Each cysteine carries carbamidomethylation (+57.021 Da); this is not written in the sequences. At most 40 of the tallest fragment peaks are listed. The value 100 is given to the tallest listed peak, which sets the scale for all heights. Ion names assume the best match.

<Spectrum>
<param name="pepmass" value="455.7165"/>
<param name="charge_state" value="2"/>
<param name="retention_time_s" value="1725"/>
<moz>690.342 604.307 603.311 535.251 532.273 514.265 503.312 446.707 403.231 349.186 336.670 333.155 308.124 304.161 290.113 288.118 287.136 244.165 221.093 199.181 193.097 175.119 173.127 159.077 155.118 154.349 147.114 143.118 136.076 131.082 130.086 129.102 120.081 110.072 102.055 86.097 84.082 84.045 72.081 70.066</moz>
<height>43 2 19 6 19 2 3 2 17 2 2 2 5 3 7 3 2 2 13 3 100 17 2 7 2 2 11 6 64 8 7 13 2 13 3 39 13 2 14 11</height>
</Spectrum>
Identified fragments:
72.081 → imm(V)
84.045 → imm(E-H2O)
102.055 → imm(E)
131.082 → SA-CO internal
136.076 → imm(Y)
159.077 → SA internal
175.119 → y1+
193.097 → a2+
221.093 → b2+
287.136 → y2-NH3+
288.118 → SAE internal
290.113 → b3-H2O+
304.161 → y2+
308.124 → b3+
336.670 → y6-H2O++
403.231 → y3+
514.265 → y4-H2O+
532.273 → y4+
603.311 → y5+
690.342 → y6+
Peptide candidates:
#1 GYSAEVER (0.99)
Modifications: none; Monoisotopic mass: 909.4192 Da; Bond coverage: 6 of 7; Residues whose order the peaks leave open: G1-Y2

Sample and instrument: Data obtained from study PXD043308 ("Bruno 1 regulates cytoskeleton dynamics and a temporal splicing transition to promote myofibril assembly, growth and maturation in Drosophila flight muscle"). The sample under study is from Drosophila melanogaster. Experimental condition: material: flight muscle. enzyme=trypsin. Acquisition details: instrument Q Exactive HF, fragmentation HCD.